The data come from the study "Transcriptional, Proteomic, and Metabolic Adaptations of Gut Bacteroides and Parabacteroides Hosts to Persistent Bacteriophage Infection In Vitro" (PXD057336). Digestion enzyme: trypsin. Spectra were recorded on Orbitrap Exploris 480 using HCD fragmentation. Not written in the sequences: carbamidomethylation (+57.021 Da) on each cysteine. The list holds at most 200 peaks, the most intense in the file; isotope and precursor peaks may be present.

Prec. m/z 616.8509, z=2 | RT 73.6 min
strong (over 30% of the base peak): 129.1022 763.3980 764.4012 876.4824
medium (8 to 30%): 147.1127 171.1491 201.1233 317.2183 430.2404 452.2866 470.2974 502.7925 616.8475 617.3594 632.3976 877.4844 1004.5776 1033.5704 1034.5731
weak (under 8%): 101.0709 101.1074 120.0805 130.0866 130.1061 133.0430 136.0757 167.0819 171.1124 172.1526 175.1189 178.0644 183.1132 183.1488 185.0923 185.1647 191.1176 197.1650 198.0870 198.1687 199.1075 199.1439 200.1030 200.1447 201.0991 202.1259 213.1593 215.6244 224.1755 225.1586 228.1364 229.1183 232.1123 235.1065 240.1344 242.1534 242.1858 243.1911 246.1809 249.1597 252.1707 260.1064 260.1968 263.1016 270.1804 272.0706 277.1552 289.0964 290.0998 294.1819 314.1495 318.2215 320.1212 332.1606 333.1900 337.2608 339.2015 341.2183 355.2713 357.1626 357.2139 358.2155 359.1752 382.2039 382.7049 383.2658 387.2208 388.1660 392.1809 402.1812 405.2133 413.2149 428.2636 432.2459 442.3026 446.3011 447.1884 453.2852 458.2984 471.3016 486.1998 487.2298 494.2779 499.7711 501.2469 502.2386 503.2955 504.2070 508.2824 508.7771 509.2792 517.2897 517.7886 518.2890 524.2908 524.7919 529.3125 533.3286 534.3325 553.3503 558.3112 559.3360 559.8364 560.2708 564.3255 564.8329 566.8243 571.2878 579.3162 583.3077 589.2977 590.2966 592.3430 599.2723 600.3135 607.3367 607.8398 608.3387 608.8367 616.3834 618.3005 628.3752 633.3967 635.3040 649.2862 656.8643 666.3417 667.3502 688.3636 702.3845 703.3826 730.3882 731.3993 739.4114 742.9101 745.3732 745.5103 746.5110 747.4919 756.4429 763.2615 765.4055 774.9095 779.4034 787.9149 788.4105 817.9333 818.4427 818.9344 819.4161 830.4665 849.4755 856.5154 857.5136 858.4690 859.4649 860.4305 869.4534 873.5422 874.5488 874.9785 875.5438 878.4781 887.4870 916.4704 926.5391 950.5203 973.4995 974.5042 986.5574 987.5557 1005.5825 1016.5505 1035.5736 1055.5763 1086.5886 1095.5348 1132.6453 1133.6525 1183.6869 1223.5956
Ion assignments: 147.1127 [y(1)+ +K], 260.1968 [y(2)+ +L], 317.2183 [y(3)+ +G], 432.2459 [y(4)+ +D], 579.3162 [y(5)+ +F], 666.3417 [y(6)+ +S], 763.3980 [y(7)+ +P], 382.2039 [y(7)++], 876.4824 [y(8)+ +L], 1004.5776 [y(9)+ +K], 502.7925 [y(9)++], 559.3360 [y(10)++ +I], 229.1183 [b(2)+ +DI], 357.2139 [b(3)+ +K], 470.2974 [b(4)+ +L], 916.4704 [b(8)+], 973.4995 [b(9)+ +G], 1086.5886 [b(10)+ +L], 129.1022 [y(1)-H2O+], 130.0866 [y(1)-NH3+], 242.1858 [y(2)-H2O+], 858.4690 [y(8)-H2O+], 494.2779 [y(9)-NH3++], 339.2015 [b(3)-H2O+], 452.2866 [b(4)-H2O+], 201.1233 [a(2)+], 442.3026 [a(4)+], 607.8398 [p-H2O++], 608.3387 [p-NH3++], 616.8475 [p++], 167.0819 [internal PS-H2O], 171.1124 [internal GL], 185.0923 [internal PS], 235.1065 [internal SF], 263.1016 [internal FD], 314.1495 [internal PSF-H2O], 332.1606 [internal PSF], 355.2713 [internal IKL], 447.1884 [internal PSFD], 504.2070 [internal PSFDG], 101.1074 [immonium K], 120.0805 [immonium F], 130.1061 [y(1)-H2O+ 13C], 202.1259 [a(2)+ 13C], 243.1911 [y(2)-H2O+ 13C], 318.2215 [y(3)+ 13C], 358.2155 [b(3)+ 13C], 382.7049 [y(7)++ 13C], 471.3016 [b(4)+ 13C], 503.2955 [y(9)++ 13C], 559.8364 [y(10)++ 13C], 608.8367 [p-NH3++ 13C], 667.3502 [y(6)+ 13C], 764.4012 [y(7)+ 13C], 765.4055 [y(7)+ 13C2], 859.4649 [y(8)-H2O+ 13C], 877.4844 [y(8)+ 13C], 974.5042 [b(9)+ 13C], 1005.5825 [y(9)+ 13C]
Candidates, best first:
  DIKLPSFDGLK (0.99)
Modified residues: none; Chemical formula: C57H93N13O17; Calculated monoisotopic mass: 1231.6812 Da; Intensity explained: 61%; Cleavages seen: 10 of 10; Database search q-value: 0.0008; Order not shown by the fragments: none